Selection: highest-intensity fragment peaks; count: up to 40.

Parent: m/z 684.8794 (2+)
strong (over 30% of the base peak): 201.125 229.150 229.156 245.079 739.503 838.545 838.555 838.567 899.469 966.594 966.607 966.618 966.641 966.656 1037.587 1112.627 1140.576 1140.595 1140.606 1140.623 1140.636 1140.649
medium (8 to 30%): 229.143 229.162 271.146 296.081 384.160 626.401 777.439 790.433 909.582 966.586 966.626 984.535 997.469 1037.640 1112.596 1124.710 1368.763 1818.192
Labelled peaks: y2 229.156 | y5 626.401 | y7 838.555 | y8 909.582 | y9 966.607 | y10 1037.640 | b2 245.079 | b9 899.469 | b11 1140.606 | prec 1368.763
Candidate: DESAGAVLRIQPL
Match probability: 99%
Runners-up: none
Formula: C59H101N17O20
Theoretical neutral mass: 1367.7409 Da
Share of listed intensity explained: 27%
Backbone bonds with an ion: 8 of 12
Organism: Homo sapiens
Observed mass: 1367.744 Da

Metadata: The sample material stems from Homo sapiens. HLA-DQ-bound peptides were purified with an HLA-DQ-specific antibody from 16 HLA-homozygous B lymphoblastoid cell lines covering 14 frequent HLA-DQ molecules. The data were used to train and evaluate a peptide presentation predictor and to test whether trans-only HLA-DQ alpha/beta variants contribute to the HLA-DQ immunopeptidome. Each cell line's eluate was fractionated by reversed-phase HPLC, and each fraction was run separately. Conditions of this sample: run type: fraction series; strain: IHW09090; material: HLA-homozygous B lymphoblastoid cells; medium: RPMI with 15% fetal bovine serum and sodium pyruvate; extract: HLA-DQ-bound peptides (SPVL3 antibody affinity eluate); fraction: RP-HPLC fraction 22. The peptides were measured without protease digestion. Analysis was carried out on TripleTOF 5600.